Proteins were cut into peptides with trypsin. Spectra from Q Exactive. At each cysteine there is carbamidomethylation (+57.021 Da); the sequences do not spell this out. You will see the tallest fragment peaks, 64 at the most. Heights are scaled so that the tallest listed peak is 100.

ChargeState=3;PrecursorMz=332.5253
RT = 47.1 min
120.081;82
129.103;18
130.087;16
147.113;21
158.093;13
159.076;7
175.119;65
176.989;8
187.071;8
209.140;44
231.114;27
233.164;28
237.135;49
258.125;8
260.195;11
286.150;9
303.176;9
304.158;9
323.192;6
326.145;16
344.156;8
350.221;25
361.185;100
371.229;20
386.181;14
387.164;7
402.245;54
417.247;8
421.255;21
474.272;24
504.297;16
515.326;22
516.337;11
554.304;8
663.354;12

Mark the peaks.
175.119 is y1, 304.158 is y2, 361.185 is y3, 474.272 is y4, 237.135 is b2, 350.221 is b3, 421.255 is b4, 158.093 is y1-NH3, 286.150 is y2-H2O, 344.156 is y3-NH3, 504.297 is b5-H2O, 209.140 is a2, 159.076 is int(GE-CO), 187.071 is int(GE)

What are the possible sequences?
HVLATLGER
Probability correct: 99%
Other contenders: none

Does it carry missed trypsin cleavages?
No, none.